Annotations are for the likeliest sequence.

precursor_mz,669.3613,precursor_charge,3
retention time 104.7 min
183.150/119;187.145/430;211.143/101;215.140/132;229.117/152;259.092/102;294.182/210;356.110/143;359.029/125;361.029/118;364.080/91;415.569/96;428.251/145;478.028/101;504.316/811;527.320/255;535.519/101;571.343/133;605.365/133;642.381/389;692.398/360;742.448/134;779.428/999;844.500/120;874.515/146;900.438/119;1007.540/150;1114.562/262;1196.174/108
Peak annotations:
- 183.150: internal PL-CO
- 187.145: a2+
- 211.143: internal PL
- 215.140: b2+
- 229.117: internal DI
- 259.092: internal EE
- 294.182: y2+
- 428.251: internal KDIA
- 504.316: y4+
- 571.343: b5+
- 605.365: y5+
- 642.381: b6+
- 692.398: y6+
- 779.428: y7+
- 1007.540: y9+
- 1114.562: b10+
Peptide: TIKDIAVEEDLSSTPLFK
Probability correct: 99%
Elemental formula: C90H148N20O31; Calculated monoisotopic mass: 2005.0619 Da; Share of listed intensity explained: 74%; Protein match: Neutrophil cytosol factor 4 (Ncf4, P97369); Position in protein: 251-268

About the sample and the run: Species sampled: Mus musculus. Digested with trypsin. Spectra were recorded on Orbitrap Exploris 480 using HCD fragmentation.